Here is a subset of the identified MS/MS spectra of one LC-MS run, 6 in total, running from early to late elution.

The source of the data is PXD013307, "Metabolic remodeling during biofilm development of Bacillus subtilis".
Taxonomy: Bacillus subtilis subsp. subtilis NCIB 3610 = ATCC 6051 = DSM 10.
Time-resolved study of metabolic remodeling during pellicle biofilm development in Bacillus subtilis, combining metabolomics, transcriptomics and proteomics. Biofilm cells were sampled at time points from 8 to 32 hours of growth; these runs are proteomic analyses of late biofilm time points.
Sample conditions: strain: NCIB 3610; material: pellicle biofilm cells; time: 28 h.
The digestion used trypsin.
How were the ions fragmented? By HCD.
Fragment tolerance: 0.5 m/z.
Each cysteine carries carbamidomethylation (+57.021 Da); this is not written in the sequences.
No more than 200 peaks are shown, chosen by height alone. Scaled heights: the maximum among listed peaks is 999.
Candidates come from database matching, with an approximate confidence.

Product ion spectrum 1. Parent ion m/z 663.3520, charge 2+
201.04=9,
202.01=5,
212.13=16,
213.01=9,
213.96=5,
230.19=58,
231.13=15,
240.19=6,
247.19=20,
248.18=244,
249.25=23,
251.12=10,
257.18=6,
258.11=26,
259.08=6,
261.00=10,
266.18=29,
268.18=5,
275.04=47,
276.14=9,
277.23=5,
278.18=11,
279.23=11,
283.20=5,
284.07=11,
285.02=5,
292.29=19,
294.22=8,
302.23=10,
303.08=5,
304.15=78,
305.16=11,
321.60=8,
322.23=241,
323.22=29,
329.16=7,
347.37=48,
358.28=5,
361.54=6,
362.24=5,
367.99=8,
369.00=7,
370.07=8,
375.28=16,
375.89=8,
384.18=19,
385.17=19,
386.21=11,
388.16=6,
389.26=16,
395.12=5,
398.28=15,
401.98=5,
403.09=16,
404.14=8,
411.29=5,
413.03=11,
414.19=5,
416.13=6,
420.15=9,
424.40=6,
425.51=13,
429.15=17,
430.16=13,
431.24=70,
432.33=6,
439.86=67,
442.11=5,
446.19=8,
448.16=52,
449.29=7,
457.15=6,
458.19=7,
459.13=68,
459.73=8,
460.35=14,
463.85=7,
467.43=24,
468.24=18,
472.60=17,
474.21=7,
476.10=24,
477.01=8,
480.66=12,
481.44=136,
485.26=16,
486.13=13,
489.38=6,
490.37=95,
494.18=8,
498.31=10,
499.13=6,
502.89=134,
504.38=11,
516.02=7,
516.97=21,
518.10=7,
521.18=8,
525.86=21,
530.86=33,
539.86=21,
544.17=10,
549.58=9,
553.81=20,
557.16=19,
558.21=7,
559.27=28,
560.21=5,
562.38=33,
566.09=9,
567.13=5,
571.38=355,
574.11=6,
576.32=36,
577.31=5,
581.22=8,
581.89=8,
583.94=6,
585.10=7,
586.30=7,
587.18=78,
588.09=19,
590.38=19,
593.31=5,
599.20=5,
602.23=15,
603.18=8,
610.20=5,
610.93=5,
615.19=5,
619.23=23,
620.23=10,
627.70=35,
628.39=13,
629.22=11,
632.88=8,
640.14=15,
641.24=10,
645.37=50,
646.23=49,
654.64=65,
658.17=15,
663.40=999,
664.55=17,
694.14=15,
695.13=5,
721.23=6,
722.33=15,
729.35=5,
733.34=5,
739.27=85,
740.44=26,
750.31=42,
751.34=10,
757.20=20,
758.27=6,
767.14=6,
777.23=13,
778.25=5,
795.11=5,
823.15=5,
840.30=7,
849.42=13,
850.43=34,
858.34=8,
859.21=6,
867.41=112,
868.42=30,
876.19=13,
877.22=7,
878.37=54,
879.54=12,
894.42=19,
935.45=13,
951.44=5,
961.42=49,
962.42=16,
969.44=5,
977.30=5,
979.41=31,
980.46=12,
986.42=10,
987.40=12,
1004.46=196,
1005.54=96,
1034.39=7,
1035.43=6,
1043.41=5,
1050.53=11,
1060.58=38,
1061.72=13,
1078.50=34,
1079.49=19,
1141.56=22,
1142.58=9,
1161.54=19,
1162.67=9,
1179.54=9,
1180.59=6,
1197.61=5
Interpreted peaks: 248.18 is y2, 347.37 is y3, 448.16 is y4, 576.32 is y5, 739.27 is y6, 867.41 is y7, 1004.46 is y8, 502.89 is y8 2+, 1141.56 is y9, 571.38 is y9 2+, 627.70 is y10 2+, 322.23 is b3, 459.13 is b4, 587.18 is b5, 750.31 is b6, 878.37 is b7, 439.86 is b7 2+, 979.41 is b8, 490.37 is b8 2+, 1078.50 is b9, 1179.54 is b10, 230.19 is y2-H2O, 849.42 is y7-H2O, 986.42 is y8-H2O, 562.38 is y9-H2O 2+, 304.15 is b3-H2O, 961.42 is b8-H2O, 1060.58 is b9-H2O, 1161.54 is b10-H2O, 654.64 is precursor-H2O 2+, 449.29 is y4 M+1, 577.31 is y5 M+1, 588.09 is b5 M+1, 740.44 is y6 M+1, 751.34 is b6 M+1, 868.42 is y7 M+1, 879.54 is b7 M+1, 962.42 is b8-H2O M+1, 980.46 is b8 M+1, 1005.54 is y8 M+1, 1061.72 is b9-H2O M+1, 1079.49 is b9 M+1, 1142.58 is y9 M+1, 1162.67 is b10-H2O M+1, 1180.59 is b10 M+1
Proposed sequence: ALHHQYQTVTK
How sure: 99%
Calculated mass: 1324.6888 Da
Intensity explained: 48%
Bonds covered: 10 of 10
Residues whose order the peaks leave open: none

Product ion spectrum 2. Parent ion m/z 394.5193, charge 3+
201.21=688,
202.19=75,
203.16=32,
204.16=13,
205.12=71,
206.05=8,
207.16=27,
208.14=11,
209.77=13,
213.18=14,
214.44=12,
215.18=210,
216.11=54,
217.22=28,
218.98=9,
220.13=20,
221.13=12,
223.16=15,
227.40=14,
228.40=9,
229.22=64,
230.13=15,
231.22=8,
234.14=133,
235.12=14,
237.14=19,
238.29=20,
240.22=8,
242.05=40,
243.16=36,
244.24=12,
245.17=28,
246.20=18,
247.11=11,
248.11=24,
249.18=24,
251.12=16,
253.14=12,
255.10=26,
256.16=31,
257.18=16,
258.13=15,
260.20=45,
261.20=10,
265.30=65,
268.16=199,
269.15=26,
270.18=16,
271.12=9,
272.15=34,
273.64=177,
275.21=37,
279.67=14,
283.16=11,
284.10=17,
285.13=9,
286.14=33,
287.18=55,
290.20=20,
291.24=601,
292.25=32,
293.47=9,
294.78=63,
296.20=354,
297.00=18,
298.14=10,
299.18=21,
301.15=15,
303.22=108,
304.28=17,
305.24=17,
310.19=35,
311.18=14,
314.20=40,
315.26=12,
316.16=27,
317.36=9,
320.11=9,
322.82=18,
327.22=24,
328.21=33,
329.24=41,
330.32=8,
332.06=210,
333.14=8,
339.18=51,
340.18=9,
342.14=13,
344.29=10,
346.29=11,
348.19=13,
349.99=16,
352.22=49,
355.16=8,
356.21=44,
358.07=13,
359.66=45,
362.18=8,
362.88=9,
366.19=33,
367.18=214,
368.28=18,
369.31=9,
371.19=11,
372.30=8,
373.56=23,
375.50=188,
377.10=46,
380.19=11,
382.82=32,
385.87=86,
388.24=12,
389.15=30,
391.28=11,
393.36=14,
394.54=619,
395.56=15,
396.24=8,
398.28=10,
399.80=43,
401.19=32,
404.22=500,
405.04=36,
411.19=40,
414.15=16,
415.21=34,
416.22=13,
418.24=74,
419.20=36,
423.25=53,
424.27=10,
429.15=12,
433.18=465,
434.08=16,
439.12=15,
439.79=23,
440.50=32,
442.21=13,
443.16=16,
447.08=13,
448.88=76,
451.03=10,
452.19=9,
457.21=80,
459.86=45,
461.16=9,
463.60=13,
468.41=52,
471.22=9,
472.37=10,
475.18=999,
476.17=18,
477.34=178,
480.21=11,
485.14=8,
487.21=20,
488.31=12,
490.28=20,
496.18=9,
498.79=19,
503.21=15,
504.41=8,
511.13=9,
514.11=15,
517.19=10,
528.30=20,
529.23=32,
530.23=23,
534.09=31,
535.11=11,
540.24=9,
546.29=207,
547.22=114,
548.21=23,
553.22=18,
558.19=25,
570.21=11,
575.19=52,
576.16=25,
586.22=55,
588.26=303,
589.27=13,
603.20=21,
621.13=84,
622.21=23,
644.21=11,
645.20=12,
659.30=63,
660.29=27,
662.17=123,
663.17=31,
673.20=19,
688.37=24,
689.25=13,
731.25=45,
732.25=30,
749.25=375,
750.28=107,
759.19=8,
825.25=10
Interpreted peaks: 303.22 is y2, 418.24 is y3, 547.22 is y4, 662.17 is y5, 332.06 is y5 2+, 749.25 is y6, 375.50 is y6 2+, 477.34 is y8 2+, 433.18 is b4, 268.16 is b3-H2O, 201.21 is a2, 434.08 is b4 M+1, 548.21 is y4 M+1, 663.17 is y5 M+1, 750.28 is y6 M+1
Proposed sequence: DLGFSDEDRK
How sure: 99%
Calculated mass: 1180.5360 Da
Intensity explained: 26%
Bonds covered: 6 of 9
Residues whose order the peaks leave open: D1-L2, G3-F4, R9-K10

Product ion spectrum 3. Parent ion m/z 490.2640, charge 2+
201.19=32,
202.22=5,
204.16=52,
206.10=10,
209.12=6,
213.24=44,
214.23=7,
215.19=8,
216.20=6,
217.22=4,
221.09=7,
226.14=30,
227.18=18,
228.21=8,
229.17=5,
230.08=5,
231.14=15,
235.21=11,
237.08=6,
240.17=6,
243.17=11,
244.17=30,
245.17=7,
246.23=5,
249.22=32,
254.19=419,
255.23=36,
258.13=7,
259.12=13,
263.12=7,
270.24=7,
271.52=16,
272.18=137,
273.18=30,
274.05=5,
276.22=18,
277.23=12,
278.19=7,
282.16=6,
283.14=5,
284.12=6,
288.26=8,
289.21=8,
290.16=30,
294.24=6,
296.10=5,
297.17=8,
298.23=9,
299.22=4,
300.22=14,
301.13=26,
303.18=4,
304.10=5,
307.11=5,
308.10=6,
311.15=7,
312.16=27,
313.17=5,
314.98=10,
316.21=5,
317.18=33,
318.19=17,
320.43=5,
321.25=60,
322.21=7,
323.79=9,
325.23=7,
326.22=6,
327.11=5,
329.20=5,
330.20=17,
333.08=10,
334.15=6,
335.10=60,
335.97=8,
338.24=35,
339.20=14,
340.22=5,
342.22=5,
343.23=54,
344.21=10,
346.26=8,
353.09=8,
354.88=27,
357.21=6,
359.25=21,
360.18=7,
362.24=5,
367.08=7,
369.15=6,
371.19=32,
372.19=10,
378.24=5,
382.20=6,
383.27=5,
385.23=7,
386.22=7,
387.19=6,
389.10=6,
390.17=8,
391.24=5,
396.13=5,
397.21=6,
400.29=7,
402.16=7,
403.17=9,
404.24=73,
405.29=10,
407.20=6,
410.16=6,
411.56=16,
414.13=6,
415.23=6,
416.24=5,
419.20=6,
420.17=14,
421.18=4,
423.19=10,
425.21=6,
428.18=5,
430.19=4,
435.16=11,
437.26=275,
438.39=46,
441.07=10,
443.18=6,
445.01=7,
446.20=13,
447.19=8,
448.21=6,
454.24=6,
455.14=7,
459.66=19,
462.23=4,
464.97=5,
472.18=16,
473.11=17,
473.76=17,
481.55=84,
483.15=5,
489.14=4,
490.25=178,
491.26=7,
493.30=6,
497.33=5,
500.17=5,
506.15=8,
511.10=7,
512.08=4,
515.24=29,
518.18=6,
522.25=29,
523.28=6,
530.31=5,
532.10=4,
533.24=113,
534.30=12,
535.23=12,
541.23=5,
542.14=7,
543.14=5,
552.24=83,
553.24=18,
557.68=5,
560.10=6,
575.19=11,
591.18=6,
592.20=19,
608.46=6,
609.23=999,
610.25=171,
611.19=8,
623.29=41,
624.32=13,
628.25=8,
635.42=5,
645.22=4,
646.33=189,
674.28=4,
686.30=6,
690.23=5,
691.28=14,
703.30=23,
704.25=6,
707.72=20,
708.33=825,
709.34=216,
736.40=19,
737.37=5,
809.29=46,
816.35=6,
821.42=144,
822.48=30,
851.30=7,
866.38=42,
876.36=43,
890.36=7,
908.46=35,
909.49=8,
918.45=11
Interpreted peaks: 338.24 is y2, 437.26 is y3, 552.24 is y4, 609.23 is y5, 708.33 is y6, 821.42 is y7, 908.46 is y8, 272.18 is b3, 371.19 is b4, 254.19 is b3-H2O, 244.17 is a3, 343.23 is a4, 515.24 is a6, 481.55 is precursor-H2O 2+, 372.19 is b4 M+1, 438.39 is y3 M+1, 553.24 is y4 M+1, 610.25 is y5 M+1, 709.34 is y6 M+1, 822.48 is y7 M+1, 909.49 is y8 M+1
Proposed sequence: ASIVGDVYR
How sure: 99%
Calculated mass: 978.5134 Da
Intensity explained: 59%
Bonds covered: 7 of 8
Residues whose order the peaks leave open: Y8-R9

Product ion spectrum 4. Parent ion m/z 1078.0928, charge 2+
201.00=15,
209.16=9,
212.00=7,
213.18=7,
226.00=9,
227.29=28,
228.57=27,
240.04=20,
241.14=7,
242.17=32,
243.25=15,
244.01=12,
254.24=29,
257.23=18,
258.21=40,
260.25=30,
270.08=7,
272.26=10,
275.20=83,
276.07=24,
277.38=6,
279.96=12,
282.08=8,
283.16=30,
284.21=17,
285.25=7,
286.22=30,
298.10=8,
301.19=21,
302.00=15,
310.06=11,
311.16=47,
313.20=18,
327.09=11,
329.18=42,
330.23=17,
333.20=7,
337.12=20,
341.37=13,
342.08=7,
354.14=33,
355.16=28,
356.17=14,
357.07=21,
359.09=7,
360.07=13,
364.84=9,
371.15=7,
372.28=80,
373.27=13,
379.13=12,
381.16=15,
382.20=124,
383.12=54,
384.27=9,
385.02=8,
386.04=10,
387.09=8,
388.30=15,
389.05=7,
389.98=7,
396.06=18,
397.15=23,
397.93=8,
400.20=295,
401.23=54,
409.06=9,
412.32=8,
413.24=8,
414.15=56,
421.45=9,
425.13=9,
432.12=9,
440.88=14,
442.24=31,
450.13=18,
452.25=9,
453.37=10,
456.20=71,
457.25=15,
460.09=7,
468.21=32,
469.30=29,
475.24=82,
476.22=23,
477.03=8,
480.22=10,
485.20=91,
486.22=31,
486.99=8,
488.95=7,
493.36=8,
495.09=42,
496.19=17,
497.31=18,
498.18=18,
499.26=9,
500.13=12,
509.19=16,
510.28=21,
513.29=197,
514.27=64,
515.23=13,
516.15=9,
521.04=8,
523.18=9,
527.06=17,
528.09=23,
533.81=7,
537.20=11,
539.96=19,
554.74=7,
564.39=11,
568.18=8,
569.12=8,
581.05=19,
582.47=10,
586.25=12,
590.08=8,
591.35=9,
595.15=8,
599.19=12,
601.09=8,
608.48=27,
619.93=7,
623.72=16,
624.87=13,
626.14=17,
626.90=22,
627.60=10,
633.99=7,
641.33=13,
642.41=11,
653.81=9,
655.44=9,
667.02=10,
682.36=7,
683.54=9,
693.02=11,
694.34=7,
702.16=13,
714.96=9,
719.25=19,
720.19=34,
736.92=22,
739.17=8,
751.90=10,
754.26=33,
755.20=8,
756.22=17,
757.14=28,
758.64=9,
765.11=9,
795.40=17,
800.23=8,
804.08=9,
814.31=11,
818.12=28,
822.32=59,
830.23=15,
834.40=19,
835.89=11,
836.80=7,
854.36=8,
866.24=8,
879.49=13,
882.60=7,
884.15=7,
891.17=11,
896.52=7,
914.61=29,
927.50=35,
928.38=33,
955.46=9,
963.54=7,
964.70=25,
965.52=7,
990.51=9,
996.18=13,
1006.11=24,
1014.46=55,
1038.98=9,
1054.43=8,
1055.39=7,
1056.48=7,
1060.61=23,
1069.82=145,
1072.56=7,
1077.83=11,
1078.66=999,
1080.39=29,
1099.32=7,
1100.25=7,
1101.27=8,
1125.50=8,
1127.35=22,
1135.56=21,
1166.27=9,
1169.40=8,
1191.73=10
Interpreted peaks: 275.20 is y2, 388.30 is y3, 475.24 is y4, 990.51 is y8, 964.70 is y18 2+, 329.18 is b4, 400.20 is b5, 513.29 is b6, 258.21 is y2-NH3, 311.16 is b4-H2O, 382.20 is b5-H2O, 301.19 is a4, 372.28 is a5, 485.20 is a6, 401.23 is b5 M+1, 476.22 is y4 M+1, 514.27 is b6 M+1
Proposed sequence: AGVTAIIQPGGSIRDEDSIKK
How sure: 99%
Calculated mass: 2154.1644 Da
Intensity explained: 25%
Bonds covered: 8 of 20
Residues whose order the peaks leave open: A1-V3, I7-I13, R14-D17

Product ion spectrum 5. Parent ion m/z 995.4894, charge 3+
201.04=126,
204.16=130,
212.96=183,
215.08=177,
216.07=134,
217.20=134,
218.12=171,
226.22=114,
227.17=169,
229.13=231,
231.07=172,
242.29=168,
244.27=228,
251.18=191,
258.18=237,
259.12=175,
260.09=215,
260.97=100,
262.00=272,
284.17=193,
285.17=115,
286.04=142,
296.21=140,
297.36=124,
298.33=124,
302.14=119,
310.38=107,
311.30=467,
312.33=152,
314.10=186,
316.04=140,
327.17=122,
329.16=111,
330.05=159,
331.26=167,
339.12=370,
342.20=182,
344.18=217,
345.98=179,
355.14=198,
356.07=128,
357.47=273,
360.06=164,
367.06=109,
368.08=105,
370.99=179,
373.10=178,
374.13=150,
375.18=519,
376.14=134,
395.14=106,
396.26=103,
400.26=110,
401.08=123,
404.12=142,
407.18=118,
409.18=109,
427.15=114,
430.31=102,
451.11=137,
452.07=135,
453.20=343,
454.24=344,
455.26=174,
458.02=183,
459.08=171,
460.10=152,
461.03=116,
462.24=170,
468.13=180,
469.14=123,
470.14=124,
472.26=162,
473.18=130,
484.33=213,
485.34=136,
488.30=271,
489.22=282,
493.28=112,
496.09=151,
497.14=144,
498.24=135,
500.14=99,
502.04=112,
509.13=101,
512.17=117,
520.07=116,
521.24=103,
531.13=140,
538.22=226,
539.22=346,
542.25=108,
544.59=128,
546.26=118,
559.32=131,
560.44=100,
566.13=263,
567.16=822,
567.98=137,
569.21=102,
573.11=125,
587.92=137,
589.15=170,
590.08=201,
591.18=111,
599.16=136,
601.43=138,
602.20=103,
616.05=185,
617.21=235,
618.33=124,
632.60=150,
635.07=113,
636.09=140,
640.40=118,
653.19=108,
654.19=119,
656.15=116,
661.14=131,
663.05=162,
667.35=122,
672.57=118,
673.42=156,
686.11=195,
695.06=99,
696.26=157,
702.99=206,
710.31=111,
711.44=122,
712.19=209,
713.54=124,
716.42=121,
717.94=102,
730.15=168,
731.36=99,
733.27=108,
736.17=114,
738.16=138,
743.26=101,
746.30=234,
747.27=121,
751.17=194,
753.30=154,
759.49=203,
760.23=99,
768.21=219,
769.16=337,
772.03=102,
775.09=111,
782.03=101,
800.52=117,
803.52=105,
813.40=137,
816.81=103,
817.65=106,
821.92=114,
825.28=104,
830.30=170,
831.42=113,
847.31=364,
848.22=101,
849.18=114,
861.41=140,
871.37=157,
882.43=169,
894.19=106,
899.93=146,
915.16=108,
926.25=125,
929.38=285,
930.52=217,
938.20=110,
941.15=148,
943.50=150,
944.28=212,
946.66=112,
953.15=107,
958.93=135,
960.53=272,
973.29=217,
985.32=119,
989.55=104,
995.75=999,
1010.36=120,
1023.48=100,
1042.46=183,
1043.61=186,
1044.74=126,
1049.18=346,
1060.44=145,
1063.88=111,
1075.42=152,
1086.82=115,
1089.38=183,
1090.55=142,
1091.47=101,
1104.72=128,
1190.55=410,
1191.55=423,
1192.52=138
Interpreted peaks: 262.00 is y2, 375.18 is y3, 488.30 is y4, 617.21 is y5, 746.30 is y6, 847.31 is y7, 960.53 is y8, 1089.38 is y9, 1190.55 is y10, 260.09 is b2, 373.10 is b3, 1075.42 is b9, 376.14 is y3 M+1, 618.33 is y5 M+1, 747.27 is y6 M+1, 848.22 is y7 M+1, 1090.55 is y9 M+1
Proposed sequence: QMIENLTNMQDYLSITELTEEILDK
How sure: 99%
Calculated mass: 2983.4406 Da
Intensity explained: 12%
Bonds covered: 12 of 24
Residues whose order the peaks leave open: Q1-M2, E4-M9, Q10-I15, D24-K25

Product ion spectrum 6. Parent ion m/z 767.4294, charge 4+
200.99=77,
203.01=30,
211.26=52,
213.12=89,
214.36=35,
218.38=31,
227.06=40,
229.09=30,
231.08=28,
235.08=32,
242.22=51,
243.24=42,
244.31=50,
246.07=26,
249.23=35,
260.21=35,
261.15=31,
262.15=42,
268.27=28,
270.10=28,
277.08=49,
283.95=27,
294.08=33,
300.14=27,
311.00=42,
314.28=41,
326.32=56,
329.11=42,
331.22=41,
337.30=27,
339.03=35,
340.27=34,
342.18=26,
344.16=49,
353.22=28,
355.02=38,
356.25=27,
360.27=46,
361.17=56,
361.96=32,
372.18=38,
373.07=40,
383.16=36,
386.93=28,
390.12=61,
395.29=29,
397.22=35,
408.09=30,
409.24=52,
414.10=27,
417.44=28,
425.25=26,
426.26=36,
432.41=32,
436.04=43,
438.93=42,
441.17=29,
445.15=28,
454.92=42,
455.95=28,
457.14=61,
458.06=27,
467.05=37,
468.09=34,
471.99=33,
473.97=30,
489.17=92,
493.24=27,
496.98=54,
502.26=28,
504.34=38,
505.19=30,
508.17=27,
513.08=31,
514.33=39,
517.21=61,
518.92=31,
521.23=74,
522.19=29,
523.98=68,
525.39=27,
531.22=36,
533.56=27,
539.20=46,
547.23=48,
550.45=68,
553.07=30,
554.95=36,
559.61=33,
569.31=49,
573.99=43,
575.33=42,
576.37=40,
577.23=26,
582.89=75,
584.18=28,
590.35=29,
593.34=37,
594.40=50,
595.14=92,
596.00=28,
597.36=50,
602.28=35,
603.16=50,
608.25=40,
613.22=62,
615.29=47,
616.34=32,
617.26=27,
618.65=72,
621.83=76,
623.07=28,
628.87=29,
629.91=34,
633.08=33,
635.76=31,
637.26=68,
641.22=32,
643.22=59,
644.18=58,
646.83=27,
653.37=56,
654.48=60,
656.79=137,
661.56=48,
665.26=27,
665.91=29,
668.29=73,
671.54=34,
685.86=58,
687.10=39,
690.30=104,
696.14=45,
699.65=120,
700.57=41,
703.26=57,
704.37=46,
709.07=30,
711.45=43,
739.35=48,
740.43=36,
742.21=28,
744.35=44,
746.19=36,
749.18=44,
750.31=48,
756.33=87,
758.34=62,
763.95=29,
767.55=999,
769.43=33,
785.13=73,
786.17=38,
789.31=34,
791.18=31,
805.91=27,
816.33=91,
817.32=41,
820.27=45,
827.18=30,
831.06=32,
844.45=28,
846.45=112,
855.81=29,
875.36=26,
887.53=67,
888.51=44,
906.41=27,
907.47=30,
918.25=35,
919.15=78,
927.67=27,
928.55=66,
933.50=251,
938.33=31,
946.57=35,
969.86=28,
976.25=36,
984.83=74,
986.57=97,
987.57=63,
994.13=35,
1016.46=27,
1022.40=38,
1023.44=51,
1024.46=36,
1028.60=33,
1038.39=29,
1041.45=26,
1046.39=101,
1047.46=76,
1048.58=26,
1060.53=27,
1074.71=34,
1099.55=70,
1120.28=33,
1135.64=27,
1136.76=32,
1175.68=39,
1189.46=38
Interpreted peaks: 262.15 is y2, 361.17 is y3, 575.33 is y5, 703.26 is y6, 816.33 is y7, 887.53 is y8, 986.57 is y9, 408.09 is b5, 521.23 is b6, 595.14 is b12 2+, 699.65 is b14 2+, 756.33 is b15 2+, 656.79 is b20 3+, 919.15 is b19-H2O 2+, 522.19 is b6 M+1, 817.32 is y7 M+1, 888.51 is y8 M+1, 987.57 is y9 M+1
Proposed sequence: GAHAALPHNGFDPIIGASQLIVALQTIVSR
How sure: 99%
Calculated mass: 3065.6774 Da
Intensity explained: 13%
Bonds covered: 13 of 29
Residues whose order the peaks leave open: G1-A5, P7-D12, P13-I14, G16-L20, T26-I27, S29-R30